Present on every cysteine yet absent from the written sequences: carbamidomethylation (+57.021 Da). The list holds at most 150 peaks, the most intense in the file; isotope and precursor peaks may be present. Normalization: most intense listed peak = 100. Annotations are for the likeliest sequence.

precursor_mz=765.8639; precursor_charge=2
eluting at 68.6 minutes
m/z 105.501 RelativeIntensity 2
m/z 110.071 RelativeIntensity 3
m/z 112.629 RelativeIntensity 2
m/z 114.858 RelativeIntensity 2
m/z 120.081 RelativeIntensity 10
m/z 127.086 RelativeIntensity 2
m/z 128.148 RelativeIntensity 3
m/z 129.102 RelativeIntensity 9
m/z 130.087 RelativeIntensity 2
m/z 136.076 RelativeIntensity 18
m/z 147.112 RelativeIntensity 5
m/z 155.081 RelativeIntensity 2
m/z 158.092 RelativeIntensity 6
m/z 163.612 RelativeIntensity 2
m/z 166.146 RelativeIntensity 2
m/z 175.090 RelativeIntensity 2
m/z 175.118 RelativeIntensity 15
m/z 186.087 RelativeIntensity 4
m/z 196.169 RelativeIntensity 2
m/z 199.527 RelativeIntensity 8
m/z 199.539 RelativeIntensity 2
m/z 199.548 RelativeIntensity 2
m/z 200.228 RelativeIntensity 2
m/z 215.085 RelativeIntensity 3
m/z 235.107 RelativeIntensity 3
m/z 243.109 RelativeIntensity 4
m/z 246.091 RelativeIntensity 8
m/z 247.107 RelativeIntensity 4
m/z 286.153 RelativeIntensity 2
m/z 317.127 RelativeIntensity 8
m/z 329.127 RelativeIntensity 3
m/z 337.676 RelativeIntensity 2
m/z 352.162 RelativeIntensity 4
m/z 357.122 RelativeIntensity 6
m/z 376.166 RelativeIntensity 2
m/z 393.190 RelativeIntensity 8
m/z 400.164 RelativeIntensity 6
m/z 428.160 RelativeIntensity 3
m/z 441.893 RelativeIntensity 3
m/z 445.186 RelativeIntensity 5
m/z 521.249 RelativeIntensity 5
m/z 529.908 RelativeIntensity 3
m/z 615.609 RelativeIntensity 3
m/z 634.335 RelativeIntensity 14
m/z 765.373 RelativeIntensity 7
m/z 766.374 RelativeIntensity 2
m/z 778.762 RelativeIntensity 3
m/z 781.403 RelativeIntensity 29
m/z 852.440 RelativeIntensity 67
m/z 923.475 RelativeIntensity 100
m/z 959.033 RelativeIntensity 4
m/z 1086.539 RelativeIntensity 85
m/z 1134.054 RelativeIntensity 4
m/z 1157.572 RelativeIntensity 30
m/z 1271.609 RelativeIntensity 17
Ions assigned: 175.118 [y(1)], 393.190 [y(3)], 521.249 [y(4)], 634.335 [y(5)], 781.403 [y(6)], 852.440 [y(7)], 923.475 [y(8)], 1086.539 [y(9)], 1157.572 [y(10)], 1271.609 [y(11)], 445.186 [b(5)], 158.092 [y(1)-NH3], 376.166 [y(3)-NH3], 357.122 [b(4)-NH3], 428.160 [b(5)-NH3], 186.087 [internal NA], 235.107 [internal AY], 246.091 [internal MN], 317.127 [internal AMN], 120.081 [F immonium], 136.076 [Y immonium]
Peptide matches:
- GAMNAYAAFLQSMR, probability 0.99
Modifications: none
Chemical formula: C66H103N19O19S2
Calculated mass: 1529.7119 Da
Share of listed intensity explained: 81%
Cleavages seen: 10 of 13
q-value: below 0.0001
Protein match: High mobility group B1 (HMGB1, Q6RYS1)
Location: 10-23
Protein's organism: Schistosoma mansoni
Order not fixed by the main ion series: G1-M3, S12-M13

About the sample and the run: The material is from Schistosoma mansoni. Sample details: material: esophageal fragment; time: adult, 45 days after mouse infection. For digestion, trypsin was used.